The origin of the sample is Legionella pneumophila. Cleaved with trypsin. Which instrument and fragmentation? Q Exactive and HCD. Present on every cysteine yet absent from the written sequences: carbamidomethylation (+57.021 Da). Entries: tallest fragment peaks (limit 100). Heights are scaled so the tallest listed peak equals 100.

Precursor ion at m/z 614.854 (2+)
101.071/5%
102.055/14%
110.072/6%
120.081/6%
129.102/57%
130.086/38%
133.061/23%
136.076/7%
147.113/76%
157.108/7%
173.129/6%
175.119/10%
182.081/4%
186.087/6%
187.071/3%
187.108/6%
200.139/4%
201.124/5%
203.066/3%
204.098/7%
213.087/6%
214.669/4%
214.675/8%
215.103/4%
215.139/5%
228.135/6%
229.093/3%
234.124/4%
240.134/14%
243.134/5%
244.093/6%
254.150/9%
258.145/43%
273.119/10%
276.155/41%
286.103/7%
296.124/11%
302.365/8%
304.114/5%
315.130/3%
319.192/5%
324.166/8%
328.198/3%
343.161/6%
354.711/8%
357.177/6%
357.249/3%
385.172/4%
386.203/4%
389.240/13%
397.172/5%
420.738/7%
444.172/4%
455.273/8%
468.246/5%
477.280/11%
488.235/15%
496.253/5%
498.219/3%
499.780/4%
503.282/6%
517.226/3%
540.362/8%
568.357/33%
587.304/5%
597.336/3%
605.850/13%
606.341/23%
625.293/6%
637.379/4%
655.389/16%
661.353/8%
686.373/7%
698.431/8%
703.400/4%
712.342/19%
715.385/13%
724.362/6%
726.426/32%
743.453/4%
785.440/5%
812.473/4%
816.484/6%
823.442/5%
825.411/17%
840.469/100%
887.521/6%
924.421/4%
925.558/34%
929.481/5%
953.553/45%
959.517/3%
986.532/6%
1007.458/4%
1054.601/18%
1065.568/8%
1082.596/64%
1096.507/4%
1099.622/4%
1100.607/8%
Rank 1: RLNAISANLEK
Reliability: 0.99
Formula: C52H93N17O17
Calculated monoisotopic mass: 1227.6935 Da
Intensity explained: 68%
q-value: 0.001
Observed mass: 1227.693 Da
Order not fixed by the main ion series: R1-L2, N3-A4
Labelled peaks:
* 840.469 = b8
* 147.113 = y1
* 1082.596 = b10
* 129.102 = y1-H2O
* 953.553 = b9
* 258.145 = y2-H2O
* 276.155 = y2
* 130.086 = y1-NH3
* 925.558 = a9
* 568.357 = b5
* 726.426 = b7
* 606.341 = parent-NH3^2+
* 1054.601 = a10
* 655.389 = b6
* 102.055 = E immonium
* 389.240 = y3
* 605.850 = parent-H2O^2+
* 477.280 = b9^2+
* 273.119 = int(SAN)
* 455.273 = b4
* 540.362 = a5
* 354.711 = b7-H2O^2+
* 661.353 = y6
* 698.431 = a7
* 1065.568 = b10-NH3
* 420.738 = b8^2+
* 357.177 = int(NLE)
* 186.087 = int(NA)
* 503.282 = y4
* 173.129 = int(IS-CO)
* 228.135 = int(LN)
* 243.134 = int(LE)
* 201.124 = int(IS)
* 319.192 = b6-H2O^2+
* 823.442 = b8-NH3
* 215.139 = int(LE-CO)
* 637.379 = b6-H2O
* 386.203 = int(NAIS)
* 812.473 = a8
* 200.139 = int(LN-CO)
* 959.517 = y9
* 328.198 = b6^2+
Another precursor seems to contribute: SDTVTVEYTGR/2 at m/z 614.30, with y1 175.119, b2 203.066, b3 304.114, y4 496.253, y5 625.293, y6 724.362, y7 825.411